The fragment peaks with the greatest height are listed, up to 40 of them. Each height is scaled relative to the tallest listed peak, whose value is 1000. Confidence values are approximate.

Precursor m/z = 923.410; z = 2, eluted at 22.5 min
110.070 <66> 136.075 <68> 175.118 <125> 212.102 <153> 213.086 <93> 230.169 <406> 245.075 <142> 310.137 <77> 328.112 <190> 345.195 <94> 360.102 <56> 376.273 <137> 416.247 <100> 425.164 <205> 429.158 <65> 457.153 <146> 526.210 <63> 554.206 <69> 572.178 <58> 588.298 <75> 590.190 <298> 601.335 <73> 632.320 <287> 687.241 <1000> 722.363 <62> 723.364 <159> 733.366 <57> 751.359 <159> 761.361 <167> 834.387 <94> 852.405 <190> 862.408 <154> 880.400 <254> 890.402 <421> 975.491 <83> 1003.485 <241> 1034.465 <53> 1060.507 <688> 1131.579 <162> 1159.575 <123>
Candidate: [+229.1629]-WTDEELGVPPDDED
Est. probability: 0.99
Formula: C77[13C]4H117N16[15N]O32; Theoretical neutral mass: 1844.8155 Da; Explained intensity: 73%; Bond coverage: 8 of 13; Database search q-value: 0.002; Measured neutral mass: 1844.805 Da
Peak identities: 213.086 [internal-PD], 230.169 [intact tag], 245.075 [y2-H2O], 310.137 [internal-PPD], 328.112 [internal-PDD], 360.102 [y3-H2O], 416.247 [b1], 425.164 [internal-PPDD], 457.153 [internal-PDDE], 554.206 [internal-PPDDE], 572.178 [y5-H2O], 590.190 [y5], 632.320 [b3], 687.241 [y6], 733.366 [a4], 761.361 [b4], 862.408 [a5], 890.402 [b5], 975.491 [a6], 1003.485 [b6], 1060.507 [b7], 1131.579 [a8], 1159.575 [b8]

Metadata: Digested with trypsin. The spectra were recorded with HCD fragmentation.